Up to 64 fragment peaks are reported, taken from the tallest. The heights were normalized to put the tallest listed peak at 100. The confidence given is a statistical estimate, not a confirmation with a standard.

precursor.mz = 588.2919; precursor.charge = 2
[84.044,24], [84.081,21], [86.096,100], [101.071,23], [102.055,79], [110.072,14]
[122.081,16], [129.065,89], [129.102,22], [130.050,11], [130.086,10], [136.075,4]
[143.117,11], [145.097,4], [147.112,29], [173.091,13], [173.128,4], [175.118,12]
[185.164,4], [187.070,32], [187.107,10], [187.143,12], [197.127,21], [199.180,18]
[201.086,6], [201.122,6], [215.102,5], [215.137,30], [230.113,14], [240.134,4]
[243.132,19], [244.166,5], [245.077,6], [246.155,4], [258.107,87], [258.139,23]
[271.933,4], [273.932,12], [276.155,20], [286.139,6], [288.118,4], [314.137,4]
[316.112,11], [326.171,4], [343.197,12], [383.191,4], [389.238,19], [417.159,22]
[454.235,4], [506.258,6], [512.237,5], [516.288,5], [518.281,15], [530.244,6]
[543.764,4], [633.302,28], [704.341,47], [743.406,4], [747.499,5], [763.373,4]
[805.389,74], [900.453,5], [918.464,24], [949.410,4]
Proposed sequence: AGELTADEIEK
Estimated confidence: 0.99
Modified residues: none; Explained intensity: 81%; Backbone bonds with an ion: 9 of 10; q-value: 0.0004; Precursor neutral mass: 1174.569 Da
What each peak is:
m/z 84.044: Imm-E-H2O
m/z 84.081: Imm-K-NH3
m/z 86.096: Imm-L/I
m/z 101.071: a2
m/z 102.055: Imm-E
m/z 129.065: b2
m/z 129.102: y1-H2O
m/z 130.086: y1-NH3
m/z 145.097: int TA-CO
m/z 147.112: y1
m/z 173.091: int TA
m/z 187.070: int GE
m/z 187.143: int LT-CO
m/z 197.127: int LT-H2O
m/z 215.137: int LT
m/z 230.113: a3
m/z 243.132: int EL
m/z 245.077: int DE
m/z 258.107: b3
m/z 258.139: y2-H2O
m/z 276.155: y2
m/z 288.118: int TAD
m/z 316.112: int ADE
m/z 389.238: y3
m/z 417.159: int TADE
m/z 518.281: y4
m/z 543.764: y10-H2O++
m/z 633.302: y5
m/z 704.341: y6
m/z 805.389: y7
m/z 900.453: y8-H2O
m/z 918.464: y8

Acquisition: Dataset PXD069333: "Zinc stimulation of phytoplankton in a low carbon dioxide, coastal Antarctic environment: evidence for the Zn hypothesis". The sample: organism: marine phytoplankton community (marine metagenome); material: seawater particulate biomass on GFF filter; setting: coastal Antarctic surface ocean, shipboard incubation; treatment: iron. Digest: trypsin. Measured on Orbitrap Fusion.